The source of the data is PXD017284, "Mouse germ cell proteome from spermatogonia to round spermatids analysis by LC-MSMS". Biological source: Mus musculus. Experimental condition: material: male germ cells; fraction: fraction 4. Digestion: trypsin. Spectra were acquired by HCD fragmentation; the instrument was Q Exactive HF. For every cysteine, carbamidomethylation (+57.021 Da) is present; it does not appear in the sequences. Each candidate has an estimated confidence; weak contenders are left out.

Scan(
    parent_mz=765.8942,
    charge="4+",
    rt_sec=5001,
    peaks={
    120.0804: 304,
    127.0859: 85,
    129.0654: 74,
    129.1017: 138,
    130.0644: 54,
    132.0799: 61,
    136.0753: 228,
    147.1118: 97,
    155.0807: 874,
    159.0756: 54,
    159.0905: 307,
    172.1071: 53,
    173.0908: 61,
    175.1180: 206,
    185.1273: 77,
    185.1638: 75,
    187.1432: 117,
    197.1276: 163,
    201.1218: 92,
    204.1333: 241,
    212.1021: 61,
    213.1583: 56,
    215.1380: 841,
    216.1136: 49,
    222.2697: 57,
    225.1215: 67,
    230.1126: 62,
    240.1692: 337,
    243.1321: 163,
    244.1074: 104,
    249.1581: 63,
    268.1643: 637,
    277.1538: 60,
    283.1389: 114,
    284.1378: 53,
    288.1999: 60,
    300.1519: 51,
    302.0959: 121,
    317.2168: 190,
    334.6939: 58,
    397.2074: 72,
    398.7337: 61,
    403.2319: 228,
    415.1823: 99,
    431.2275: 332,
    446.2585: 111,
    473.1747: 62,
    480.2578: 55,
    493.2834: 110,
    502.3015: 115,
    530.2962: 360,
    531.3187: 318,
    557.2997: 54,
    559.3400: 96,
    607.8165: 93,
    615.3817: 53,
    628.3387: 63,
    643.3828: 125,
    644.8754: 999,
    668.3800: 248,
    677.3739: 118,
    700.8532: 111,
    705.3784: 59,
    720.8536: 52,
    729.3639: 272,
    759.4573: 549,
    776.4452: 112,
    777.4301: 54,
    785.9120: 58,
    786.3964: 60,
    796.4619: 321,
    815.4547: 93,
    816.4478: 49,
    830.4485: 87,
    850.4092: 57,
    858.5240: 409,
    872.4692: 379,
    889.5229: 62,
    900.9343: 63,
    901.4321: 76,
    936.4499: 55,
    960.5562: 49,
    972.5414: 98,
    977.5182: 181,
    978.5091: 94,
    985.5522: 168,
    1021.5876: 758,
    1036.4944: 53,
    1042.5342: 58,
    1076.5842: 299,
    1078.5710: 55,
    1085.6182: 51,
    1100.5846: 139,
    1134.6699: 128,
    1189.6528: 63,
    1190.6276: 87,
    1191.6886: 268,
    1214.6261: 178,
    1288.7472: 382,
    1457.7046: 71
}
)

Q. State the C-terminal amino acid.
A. Arginine, written R.

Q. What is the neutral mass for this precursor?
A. 3059.548 Da, calculated as (m/z − 1.00728) × 4.

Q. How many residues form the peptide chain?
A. Residue count: 28.

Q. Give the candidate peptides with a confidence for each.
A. ATQPPHVVFVLADDLGWNDLGFHGSVIR [very strong, 99%]

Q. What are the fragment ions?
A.
m/z 175.1180: y1
m/z 288.1999: y2
m/z 531.3187: y5
m/z 668.3800: y6
m/z 334.6939: y6^2
m/z 815.4547: y7
m/z 872.4692: y8
m/z 985.5522: y9
m/z 493.2834: y9^2
m/z 1100.5846: y10
m/z 1214.6261: y11
m/z 607.8165: y11^2
m/z 700.8532: y12^2
m/z 1457.7046: y13
m/z 729.3639: y13^2
m/z 785.9120: y14^2
m/z 900.9343: y16^2
m/z 936.4499: y17^2
m/z 1042.5342: y19^2
m/z 173.0908: b2
m/z 830.4485: b8
m/z 977.5182: b9
m/z 1076.5842: b10
m/z 1189.6528: b11
m/z 720.8536: y13-NH3^2
m/z 155.0807: b2-H2O
m/z 283.1389: b3-H2O
m/z 480.2578: b9-H2O^2
m/z 300.1519: LAD internal
m/z 302.0959: ADD internal
m/z 415.1823: LADD internal
m/z 473.1747: GWND internal
m/z 677.3739: PPHVVF internal
m/z 120.0804: imm F
m/z 159.0905: imm W
m/z 901.4321: y16^2+i

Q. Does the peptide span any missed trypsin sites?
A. None present.

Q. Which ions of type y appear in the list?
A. y1, y2, y5, y6, y7, y8, y9, y10, y11, y12, y13, y14, y16, y17 and y19.